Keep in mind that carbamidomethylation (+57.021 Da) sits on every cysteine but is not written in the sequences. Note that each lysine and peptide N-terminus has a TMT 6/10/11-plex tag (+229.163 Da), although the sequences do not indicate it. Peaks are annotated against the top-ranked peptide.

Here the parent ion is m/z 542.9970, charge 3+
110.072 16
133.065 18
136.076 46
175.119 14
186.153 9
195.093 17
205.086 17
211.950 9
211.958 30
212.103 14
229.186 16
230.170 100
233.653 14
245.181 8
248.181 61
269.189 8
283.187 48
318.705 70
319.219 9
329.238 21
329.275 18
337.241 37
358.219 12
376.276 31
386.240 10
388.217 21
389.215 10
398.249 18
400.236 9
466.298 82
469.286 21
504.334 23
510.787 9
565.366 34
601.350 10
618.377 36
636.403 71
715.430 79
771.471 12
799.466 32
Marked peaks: 110.072 imm(H); 136.076 imm(Y); 212.103 int PN; 230.170 cleaved tag; 233.653 b2 2+; 283.187 b3 2+; 318.705 b4 2+; 329.238 b1; 358.219 y4 2+; 376.276 y1; 400.236 b5 2+; 466.298 b2; 504.334 y2; 565.366 b3; 601.350 y3-NH3; 618.377 y3; 636.403 b4; 715.430 y4; 771.471 a5; 799.466 b5
Hits:
  VHVAYIPNQK, probability 99%
Modifications: only the fixed ones | Elemental formula: C70[13C]8H125N17[15N]2O18 | Share of listed intensity explained: 68% | Backbone bonds with an ion: 9 of 9 | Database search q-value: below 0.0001

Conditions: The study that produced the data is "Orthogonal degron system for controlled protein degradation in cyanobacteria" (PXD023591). The specimen is from Synechococcus elongatus PCC 7942 = FACHB-805. The sample: strain: PCC 7942; method: TMT labelling, nanoLC-MS/MS Q Exactive HF-X, HCD DDA; mixed conditions: uninduced, 2 h induced, 4 h induced degron system (3 replicates each). The enzyme used for digestion was trypsin.